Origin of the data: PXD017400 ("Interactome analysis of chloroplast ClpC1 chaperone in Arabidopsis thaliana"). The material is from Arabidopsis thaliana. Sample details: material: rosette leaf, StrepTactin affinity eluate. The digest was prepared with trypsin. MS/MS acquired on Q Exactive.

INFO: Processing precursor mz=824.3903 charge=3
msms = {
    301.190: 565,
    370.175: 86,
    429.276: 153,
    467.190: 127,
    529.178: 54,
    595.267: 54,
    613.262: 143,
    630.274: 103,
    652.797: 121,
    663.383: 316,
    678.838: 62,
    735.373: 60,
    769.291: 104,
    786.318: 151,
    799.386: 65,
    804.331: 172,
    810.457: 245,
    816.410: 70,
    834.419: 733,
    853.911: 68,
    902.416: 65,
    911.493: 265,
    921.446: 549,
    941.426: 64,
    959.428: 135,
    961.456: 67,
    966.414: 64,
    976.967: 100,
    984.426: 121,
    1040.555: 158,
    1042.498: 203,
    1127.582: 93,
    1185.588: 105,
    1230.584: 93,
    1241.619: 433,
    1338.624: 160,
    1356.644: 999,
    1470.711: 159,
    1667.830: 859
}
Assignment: GTGTANQC(pam)PTIDGGSETFSFKPGK
Confidence: probable
Molecular formula: C105H163N29O38S
Calculated monoisotopic mass: 2470.1435 Da
Precursor error: +2.3 ppm
Share of listed intensity explained: 83%
From protein: Oxygen-evolving enhancer protein 1-1, chloroplastic (PSBO1, P23321)
Location: 107-130
Taxon: Arabidopsis thaliana
Neutral mass: 2470.149 Da
Residues whose order the peaks leave open: G1-A5, N6-Q7, P9-T10, S19-F20, P22-K24
Matched peaks: 301.190 (y3) | 429.276 (y4) | 663.383 (y6) | 810.457 (y7) | 911.493 (y8) | 1040.555 (y9) | 1127.582 (y10) | 1241.619 (y12) | 1356.644 (y13) | 678.838 (y13 2+) | 735.373 (y14 2+) | 1667.830 (y16) | 834.419 (y16 2+) | 921.446 (y17 2+) | 1042.498 (y19 2+) | 630.274 (b7) | 804.331 (b8) | 1338.624 (y13-H2O) | 976.967 (y18-NH3 2+) | 370.175 (b5-H2O) | 613.262 (b7-NH3) | 786.318 (b8-H2O) | 984.426 (b10-H2O)